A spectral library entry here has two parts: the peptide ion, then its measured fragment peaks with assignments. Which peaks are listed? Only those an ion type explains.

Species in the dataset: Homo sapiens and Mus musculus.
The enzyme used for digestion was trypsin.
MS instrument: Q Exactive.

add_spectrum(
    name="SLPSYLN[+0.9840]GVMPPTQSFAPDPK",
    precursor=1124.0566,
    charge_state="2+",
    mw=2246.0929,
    productMz=[167.081, 173.128, 185.091, 201.123, 226.155, 244.165, 272.123, 330.143, 348.154, 367.195, 385.206, 456.245, 461.237, 520.275, 527.281, 530.260, 548.271, 576.264, 633.285, 643.345, 658.320, 661.355, 761.382, 1023.986, 1045.506, 1087.537, 1184.593, 1315.631, 1316.635, 1414.705, 1471.728, 1586.747, 1699.849],
    intensity=[110, 95, 194, 65, 77, 650, 65, 299, 402, 72, 53, 193, 230, 50, 119, 217, 92, 163, 67, 110, 52, 50, 96, 92, 57, 93, 999, 323, 324, 94, 125, 327, 127],
    ion=["PS-H2O internal", "a2", "PS internal", "b2", "y2-H2O", "y2", "N[+0.9840]GV internal", "PSY-H2O internal", "PSY internal", "b4-H2O", "b4", "y4", "LPSY internal", "a5", "y5", "b5-H2O", "b5", "PSYLN[+0.9840] internal", "PSYLN[+0.9840]G internal", "b6-H2O", "y12^2+", "b6", "y7", "y19^2+", "b10-H2O", "y10", "y11", "y12", "y12 isotope", "y13", "y14", "y15", "y16"]
)
Confidence: 99%

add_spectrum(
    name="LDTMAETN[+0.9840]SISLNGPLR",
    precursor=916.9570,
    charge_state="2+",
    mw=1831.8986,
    productMz=[173.091, 175.118, 201.086, 201.123, 205.100, 229.117, 233.095, 312.154, 330.165, 348.122, 419.157, 442.278, 532.240, 556.316, 669.408, 756.436, 869.528, 907.936, 956.552, 1071.578, 1172.626, 1283.661, 1301.661, 1372.706],
    intensity=[194, 391, 117, 440, 127, 269, 156, 300, 729, 137, 253, 360, 151, 175, 125, 392, 187, 114, 379, 749, 999, 233, 676, 616],
    ion=["AE-CO internal", "y1", "AE internal", "a2", "TM-CO internal", "b2", "TM internal", "b3-H2O", "b3", "DTM internal", "DTMA internal", "y4", "b5", "y5", "y6", "y7", "y8", "parent-H2O^2+", "y9", "y10", "y11", "y12-H2O", "y12", "y13"]
)
Confidence: 99%